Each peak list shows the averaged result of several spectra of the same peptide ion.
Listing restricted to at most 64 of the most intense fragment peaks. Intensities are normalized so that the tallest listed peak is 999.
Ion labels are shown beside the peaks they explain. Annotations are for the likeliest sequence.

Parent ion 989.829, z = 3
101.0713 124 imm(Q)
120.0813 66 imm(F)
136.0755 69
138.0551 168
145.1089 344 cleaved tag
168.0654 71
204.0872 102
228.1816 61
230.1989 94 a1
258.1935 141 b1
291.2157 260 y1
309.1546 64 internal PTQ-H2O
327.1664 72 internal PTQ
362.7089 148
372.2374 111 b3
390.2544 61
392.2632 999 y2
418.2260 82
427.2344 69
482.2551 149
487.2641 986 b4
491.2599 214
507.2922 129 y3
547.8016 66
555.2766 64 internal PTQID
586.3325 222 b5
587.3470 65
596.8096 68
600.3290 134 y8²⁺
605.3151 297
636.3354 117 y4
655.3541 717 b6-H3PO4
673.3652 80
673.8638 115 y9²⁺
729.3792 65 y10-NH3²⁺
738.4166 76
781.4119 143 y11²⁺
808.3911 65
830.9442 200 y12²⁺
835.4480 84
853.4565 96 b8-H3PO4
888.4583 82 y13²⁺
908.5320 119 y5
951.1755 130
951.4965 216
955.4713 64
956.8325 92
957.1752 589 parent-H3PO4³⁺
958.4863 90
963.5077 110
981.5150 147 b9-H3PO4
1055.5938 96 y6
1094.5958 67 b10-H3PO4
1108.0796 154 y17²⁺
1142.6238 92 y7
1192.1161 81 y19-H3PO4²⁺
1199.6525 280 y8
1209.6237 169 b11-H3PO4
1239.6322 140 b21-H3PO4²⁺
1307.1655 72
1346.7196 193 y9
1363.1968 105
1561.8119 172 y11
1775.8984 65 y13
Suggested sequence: (itraq4)-LGGDVS(ph)PTQIDVSQFGSFK(itraq4)EDTK(itraq4) (prob. 80%); alternatively (itraq4)-LGGDVSPT(ph)QIDVSQFGSFK(itraq4)EDTK(itraq4) (prob. 15%)
Localization is not certain.

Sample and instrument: The sample is from Mus musculus. Precursor fragmentation: HCD.